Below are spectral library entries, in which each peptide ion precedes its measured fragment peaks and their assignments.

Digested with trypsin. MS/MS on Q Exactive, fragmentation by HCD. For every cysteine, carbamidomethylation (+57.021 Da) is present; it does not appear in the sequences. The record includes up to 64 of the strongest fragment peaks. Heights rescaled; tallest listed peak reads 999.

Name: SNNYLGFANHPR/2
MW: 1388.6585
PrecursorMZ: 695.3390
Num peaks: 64
101.0715 54
110.0716 260 imm(H)
120.0810 138 imm(F)
129.1024 404
130.0862 92
136.0757 237 imm(Y)
147.1129 182
157.1336 789
169.0972 49
175.1189 196 y1
183.1496 93
185.0555 75 b2-NH3
185.1285 322
185.1648 64
202.0823 761 b2
204.1341 73
216.1345 96
229.0930 77 internal NN
240.1338 53
250.1187 194 internal NY-CO
254.1500 132
272.1599 55
272.1722 429 y2
277.1185 103
278.1131 79 internal NY
282.1813 55
288.1300 51 a3
294.1813 80
297.1919 50
298.1137 45 b3-H2O
299.0985 140 b3-NH3
303.2029 56
314.1530 50
316.1252 424 b3
325.1867 188
409.2308 92 y3
417.1410 148
434.1670 130
451.1943 138 a4
462.1629 47 b4-NH3
479.1894 194 b4
523.2750 76 y4
530.2253 49
545.2686 52
563.2829 51
575.3604 136
594.3110 218 y5
607.3276 211
638.3579 110
740.3926 52
741.3795 166 y6
781.3715 47 y7-NH3
784.8904 54
798.4005 999 y7
804.3947 91
816.8922 74
911.4849 649 y8
977.4318 60
1041.4265 55
1058.4537 69
1074.5514 163 y9
1188.5859 60 y10
1203.5599 47
1204.5641 52
Conf.: 99%

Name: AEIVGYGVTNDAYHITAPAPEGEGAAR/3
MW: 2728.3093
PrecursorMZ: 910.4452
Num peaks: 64
193.0973 37 internal GY-CO
201.0870 999 b2
213.1596 78 internal IV
221.0919 38 internal GY
223.1552 40 internal HI-CO
243.1339 43 internal EI
251.1501 48 internal HI
258.1085 55 internal EGA
270.1809 52 internal IVG
278.1135 59 internal GYG
286.1761 131 a3
314.1709 823 b3
319.1292 38
320.1605 38 internal VGY
331.1246 37 internal TND
349.1870 45
357.1763 90
371.1925 61
374.2147 144 y4
377.1816 57 internal VGYG
385.2448 70 a4
393.6905 88 y8 2+
413.2396 82 b4
421.1718 59
432.2129 50
442.2660 63 a5
470.2610 74 b5
520.2403 60
560.2791 186 y6
605.3309 44 a6
633.3248 39 b6
688.8491 64 y14 2+
702.2839 62
786.3740 289 y8
815.3688 60
857.4129 72 y9
858.3672 65
920.4333 45 y18 2+
954.4641 971 y10
970.9587 171 y19 2+
971.4594 276 y19 2+ iso1
1020.4943 65 y20 2+
1025.5016 350 y11
1049.0038 358 y21 2+
1072.5071 45
1078.4584 115
1125.5360 42
1126.5492 781 y12
1130.5352 177 y22 2+
1143.5453 56
1150.5383 67 y23-NH3 2+
1159.0468 456 y23 2+
1177.5258 39
1191.5443 132
1208.5811 188 y24 2+
1239.6334 337 y13
1265.6244 38
1290.6102 41
1292.5936 50
1345.6171 45
1363.6281 95
1376.6930 295 y14
1539.7576 105 y15
1610.7909 60 y16
Conf.: 99%